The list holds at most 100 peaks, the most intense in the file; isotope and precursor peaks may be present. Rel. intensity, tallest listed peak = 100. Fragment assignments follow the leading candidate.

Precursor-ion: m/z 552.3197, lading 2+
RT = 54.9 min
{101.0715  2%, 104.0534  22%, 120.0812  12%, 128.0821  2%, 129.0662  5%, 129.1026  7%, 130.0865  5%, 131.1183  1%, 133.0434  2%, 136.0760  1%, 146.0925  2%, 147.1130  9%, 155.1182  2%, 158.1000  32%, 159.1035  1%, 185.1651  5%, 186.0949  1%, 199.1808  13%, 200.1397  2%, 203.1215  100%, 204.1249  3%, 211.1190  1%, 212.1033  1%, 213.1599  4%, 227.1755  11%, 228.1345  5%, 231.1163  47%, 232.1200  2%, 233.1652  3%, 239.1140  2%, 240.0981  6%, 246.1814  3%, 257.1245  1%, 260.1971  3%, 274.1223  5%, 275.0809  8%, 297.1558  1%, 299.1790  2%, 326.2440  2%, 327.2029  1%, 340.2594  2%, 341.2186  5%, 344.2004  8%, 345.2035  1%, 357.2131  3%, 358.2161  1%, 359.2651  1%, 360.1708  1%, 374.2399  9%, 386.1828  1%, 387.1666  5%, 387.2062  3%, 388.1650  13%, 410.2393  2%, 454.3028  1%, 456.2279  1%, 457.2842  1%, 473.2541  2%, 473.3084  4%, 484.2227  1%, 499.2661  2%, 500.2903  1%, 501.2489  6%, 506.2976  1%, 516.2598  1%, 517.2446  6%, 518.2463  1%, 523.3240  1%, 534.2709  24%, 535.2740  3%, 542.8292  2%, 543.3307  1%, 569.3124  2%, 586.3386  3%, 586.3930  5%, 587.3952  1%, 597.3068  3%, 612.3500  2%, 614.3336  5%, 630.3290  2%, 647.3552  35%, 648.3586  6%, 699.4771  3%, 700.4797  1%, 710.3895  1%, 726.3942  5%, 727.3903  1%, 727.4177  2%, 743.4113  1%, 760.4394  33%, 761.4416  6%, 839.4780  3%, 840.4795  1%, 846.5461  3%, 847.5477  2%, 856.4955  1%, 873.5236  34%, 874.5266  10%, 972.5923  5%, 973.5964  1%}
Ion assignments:
147.1130  y1
260.1971  y2
374.2399  y3
534.2709  y4
647.3552  y5
760.4394  y6
873.5236  y7
972.5923  y8
231.1163  b2
344.2004  b3
457.2842  b4
129.1026  y1-H2O
130.0865  y1-NH3
357.2131  y3-NH3
516.2598  y4-H2O
517.2446  y4-NH3
630.3290  y5-NH3
743.4113  y6-NH3
856.4955  y7-NH3
203.1215  a2
185.1651  int(VI-CO)
199.1808  int(IL-CO)
200.1397  int(NL-CO)
213.1599  int(VI)
227.1755  int(IL)
228.1345  int(NL)
274.1223  int(LC(+57.02))
275.0809  int(C(+57.02)N)
326.2440  int(VIL)
340.2594  int(ILL)
387.2062  int(LLC(+57.02))
388.1650  int(LC(+57.02)N)
500.2903  int(ILLC(+57.02))
501.2489  int(LLC(+57.02)N)
104.0534  immonium M
133.0434  immonium C(cam)
204.1249  a2 isotope
232.1200  b2 isotope
345.2035  b3 isotope
358.2161  y3-NH3 isotope
518.2463  y4-NH3 isotope
535.2740  y4 isotope
648.3586  y5 isotope
761.4416  y6 isotope
874.5266  y7 isotope
973.5964  y8 isotope
Plausible peptides:
1) MVILLC(+57.02)NLK (almost certain)
Elemental formula: C49H90N12O12S2 | Calculated mass: 1102.6243 Da | Error: +0.5 ppm | Share of listed intensity explained: 75% | Protein's organism: Homo sapiens | Stretches of unproven order: none

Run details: Organism of origin: Homo sapiens. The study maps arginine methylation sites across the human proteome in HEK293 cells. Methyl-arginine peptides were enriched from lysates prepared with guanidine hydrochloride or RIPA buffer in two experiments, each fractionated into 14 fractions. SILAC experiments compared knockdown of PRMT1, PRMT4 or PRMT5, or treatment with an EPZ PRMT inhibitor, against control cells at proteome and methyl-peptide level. Conditions of this sample: strain: HEK293; material: cells; method: SILAC labelling; fraction: 13. The sample was digested using trypsin. The fragments were produced by HCD.